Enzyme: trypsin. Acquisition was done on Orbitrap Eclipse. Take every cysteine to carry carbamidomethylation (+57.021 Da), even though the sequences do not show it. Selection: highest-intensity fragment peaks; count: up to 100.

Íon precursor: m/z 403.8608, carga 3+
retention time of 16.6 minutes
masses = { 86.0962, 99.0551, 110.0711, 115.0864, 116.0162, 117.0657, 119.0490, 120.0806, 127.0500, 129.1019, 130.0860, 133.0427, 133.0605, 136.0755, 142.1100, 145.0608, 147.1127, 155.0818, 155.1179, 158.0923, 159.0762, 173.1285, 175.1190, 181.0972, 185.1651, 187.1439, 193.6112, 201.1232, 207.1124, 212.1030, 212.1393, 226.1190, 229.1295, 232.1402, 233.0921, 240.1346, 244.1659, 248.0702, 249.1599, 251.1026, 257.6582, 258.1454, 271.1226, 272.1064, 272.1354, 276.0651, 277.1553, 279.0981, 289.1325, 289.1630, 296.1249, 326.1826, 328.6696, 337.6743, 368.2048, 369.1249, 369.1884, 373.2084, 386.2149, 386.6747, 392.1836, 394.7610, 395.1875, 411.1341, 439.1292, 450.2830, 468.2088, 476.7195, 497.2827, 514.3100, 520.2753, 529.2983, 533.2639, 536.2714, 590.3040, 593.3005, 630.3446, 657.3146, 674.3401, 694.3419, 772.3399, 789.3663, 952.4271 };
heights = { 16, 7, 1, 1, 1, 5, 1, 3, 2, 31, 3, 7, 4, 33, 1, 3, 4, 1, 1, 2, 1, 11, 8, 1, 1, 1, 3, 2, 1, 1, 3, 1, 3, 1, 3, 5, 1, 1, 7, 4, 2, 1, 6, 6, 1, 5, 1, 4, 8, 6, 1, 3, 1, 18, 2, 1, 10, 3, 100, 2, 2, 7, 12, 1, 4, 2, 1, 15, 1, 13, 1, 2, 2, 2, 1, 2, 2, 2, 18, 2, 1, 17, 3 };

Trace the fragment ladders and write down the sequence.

A precursor at m/z 403.8608 with charge 3+ means a neutral mass of 1208.561 Da.

y series, reading in from the C-terminus, initial value water plus a proton (19.018):
y1 175.1190: +156.1012 = R
y2 232.1402: +57.0212 = G
y3 289.1630: +57.0228 = G
y4 386.2149: +97.0519 = P
y5 514.3100: +128.0951 = K
y6 674.3401: +160.0301 = C(+57.02)
y7 789.3663: +115.0262 = D
y8 952.4271: +163.0608 = Y
MH+ exceeds the last y ion by 257.14, corresponding to perhaps E + K, or R + T (order unknown)

From the N-terminus, the b series, with one proton (1.007) as its origin:
b2 145.0608: +144.0535 = perhaps G + S (order unknown)
b3 258.1454: +113.0846 = L/I

Putting the steps together: (144.0535 Da)LYDCKPGGR. This is not a full sequence. Leu and Ile weigh the same, so both are written L.

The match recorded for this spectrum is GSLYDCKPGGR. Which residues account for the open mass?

GS weighs 144.053, for the gap of 144.0535.
Its calculated mass is 1208.561 Da, and the precursor gives 1208.561.

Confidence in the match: 99%
Interpreted peaks:
y1 175.1190
y2 232.1402
y3 289.1630
y4 386.2149
y4 2+ 193.6112
y5 514.3100
y5 2+ 257.6582
y6 674.3401
y6 2+ 337.6743
y7 789.3663
y7 2+ 395.1875
y8 952.4271
y8 2+ 476.7195
y9 2+ 533.2639
b2 145.0608
b3 258.1454
y1-NH3 158.0923
y3-NH3 272.1354
y4-H2O 368.2048
y4-NH3 369.1884
y5-NH3 497.2827
y6-NH3 657.3146
y7-NH3 772.3399
y7-NH3 2+ 386.6747
y8-NH3 2+ 468.2088
b2-H2O 127.0500
b3-H2O 240.1346
a2 117.0657
int PG 155.0818
int SL-CO 173.1285
int SL 201.1232
int PGG 212.1030
int DC-CO 248.0702
int LY-CO 249.1599
int YD-CO 251.1026
int DC 276.0651
int LY 277.1553
int YD 279.0981
int CK 289.1325
int LYD 392.1836
int YDC 439.1292
imm. L/I 86.0962
imm. C(cam) 133.0427
imm. Y 136.0755